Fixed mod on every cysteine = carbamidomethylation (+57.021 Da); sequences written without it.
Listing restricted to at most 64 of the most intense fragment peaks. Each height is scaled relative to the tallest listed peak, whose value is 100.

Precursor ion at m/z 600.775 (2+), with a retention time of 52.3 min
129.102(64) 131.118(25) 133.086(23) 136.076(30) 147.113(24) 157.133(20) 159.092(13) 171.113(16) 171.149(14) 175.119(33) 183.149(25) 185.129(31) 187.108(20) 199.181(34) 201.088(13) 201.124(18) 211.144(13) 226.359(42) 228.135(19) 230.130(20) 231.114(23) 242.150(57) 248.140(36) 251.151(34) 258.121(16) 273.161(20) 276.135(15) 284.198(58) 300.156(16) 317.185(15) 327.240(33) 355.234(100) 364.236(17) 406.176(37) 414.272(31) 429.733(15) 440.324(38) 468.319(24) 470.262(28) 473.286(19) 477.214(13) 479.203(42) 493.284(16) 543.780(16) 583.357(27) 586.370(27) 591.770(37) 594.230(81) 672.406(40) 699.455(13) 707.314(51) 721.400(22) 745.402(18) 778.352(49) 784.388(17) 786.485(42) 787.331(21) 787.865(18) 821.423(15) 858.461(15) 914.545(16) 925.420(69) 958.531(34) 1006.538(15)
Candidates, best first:
1. QFFALN[+0.9840]GSCR | firm, 99%
Modifications: deamidation on N6
Chemical formula: C52H77N15O16S
Intensity explained: 27%
Bond coverage: 6 of 9
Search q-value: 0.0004
Stretches of unproven order: Q1-F2, G7-C9
Peak identities:
594.23  y5
925.42  y8
707.31  y6
778.35  y7
479.20  y4
406.18  b3-NH3
591.77  parent-H2O^2
248.14  a2
175.12  y1
258.12  b2-H2O
300.16  int(ALN[+0.9840])
276.14  b2
477.21  b4-NH3

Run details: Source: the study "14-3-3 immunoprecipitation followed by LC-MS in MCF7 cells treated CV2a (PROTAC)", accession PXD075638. Sample from Homo sapiens. Sample conditions: strain: MCF7; material: cells; extract: pan-14-3-3 immunoprecipitation. Digestion was done with trypsin. Acquired on Orbitrap Exploris 480 with HCD.